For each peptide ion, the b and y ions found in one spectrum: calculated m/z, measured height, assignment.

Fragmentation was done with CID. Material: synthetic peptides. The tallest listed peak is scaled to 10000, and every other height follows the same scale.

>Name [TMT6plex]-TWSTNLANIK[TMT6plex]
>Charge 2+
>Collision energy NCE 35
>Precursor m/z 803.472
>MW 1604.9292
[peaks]
376.28 = 10000 y1 / 674.44 = 9600 y4 / 1089.65 = 8101 y8 / 603.40 = 7598 y3 / 1003.54 = 7300 b7 / 932.50 = 6802 b6 / 1230.67 = 6299 b9 / 1275.73 = 5801 y9 /
1117.58 = 5698 b8 / 489.36 = 5601 y2 / 604.33 = 5400 b3 / 819.42 = 5200 b5 / 1002.61 = 5000 y7 / 787.52 = 4600 y5 / 901.57 = 4600 y6 / 331.22 = 4299 b1 /
517.30 = 3899 b2 / 705.38 = 2500 b4
//

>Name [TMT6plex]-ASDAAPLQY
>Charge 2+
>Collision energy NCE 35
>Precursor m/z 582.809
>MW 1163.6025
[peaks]
645.34 = 10000 b5 / 520.28 = 5298 y4 / 855.48 = 1100 b7 / 310.14 = 500 y2 / 503.27 = 300 b3 / 983.54 = 300 b8 / 591.31 = 200 y5
//

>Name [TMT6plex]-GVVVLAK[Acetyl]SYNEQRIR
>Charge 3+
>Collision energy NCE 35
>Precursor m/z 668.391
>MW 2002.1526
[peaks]
858.99 = 10000 y14^2+ / 584.40 = 6499 b4 / 697.48 = 4600 b5 / 768.52 = 4199 b6 / 809.46 = 3501 y13^2+ / 287.19 = 3301 b1 / 485.33 = 3201 b3 / 915.03 = 3201 b14^2+ /
653.85 = 2000 y10^2+ / 938.62 = 1700 b7 / 386.26 = 1600 b2 / 759.92 = 1500 y12^2+ / 288.20 = 900 y2 / 572.36 = 900 y4 / 618.33 = 900 y9^2+ / 533.28 = 800 y8^2+ /
651.88 = 800 b10^2+ / 710.39 = 800 y11^2+ / 489.76 = 700 y7^2+ / 513.33 = 700 b8^2+ / 701.41 = 700 y5 / 815.45 = 700 y6 / 1025.66 = 700 b8 / 716.41 = 600 b11^2+ /
1431.80 = 600 b11 / 469.82 = 400 b7^2+ / 978.51 = 400 y7 / 1065.54 = 400 y8 / 408.23 = 300 y6^2+ / 594.86 = 300 b9^2+ / 222.66 = 200 y3^2+ / 351.21 = 200 y5^2+ /
444.30 = 200 y3 / 780.44 = 200 b12^2+ / 1302.76 = 200 b10 / 1235.65 = 100 y9 / 1306.69 = 100 y10
//

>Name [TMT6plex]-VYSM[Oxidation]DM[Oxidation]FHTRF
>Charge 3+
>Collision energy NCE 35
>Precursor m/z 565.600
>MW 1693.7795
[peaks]
423.24 = 10000 y3 / 427.70 = 10000 y6^2+ / 492.30 = 10000 b2 / 707.36 = 10000 y5 / 841.40 = 10000 b5 / 280.65 = 6664 y4^2+ / 354.18 = 6664 y5^2+ / 636.78 = 6664 b8^2+ /
322.19 = 3332 y2 / 485.22 = 3332 y7^2+ / 579.33 = 3332 b3 / 687.31 = 3332 b9^2+ / 765.36 = 3332 b10^2+
//

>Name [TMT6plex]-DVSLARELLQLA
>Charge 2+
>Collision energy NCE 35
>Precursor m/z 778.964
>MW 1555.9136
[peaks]
677.90 = 10000 b10^2+ / 734.44 = 4099 b11^2+ / 1113.65 = 1300 b8 / 1212.73 = 1200 y11 / 345.20 = 1100 b1 / 613.87 = 800 b9^2+ / 1226.73 = 800 b9 / 557.37 = 600 y5 /
500.78 = 500 b7^2+ / 644.38 = 500 b4 / 715.42 = 500 b5 / 444.27 = 400 b2 / 913.55 = 400 y8 / 1354.79 = 400 b10 / 436.26 = 300 b6^2+ / 531.30 = 300 b3 /
842.51 = 300 y7 / 1026.63 = 300 y9 / 513.82 = 100 y9^2+ / 871.52 = 100 b6 / 1000.56 = 100 b7
//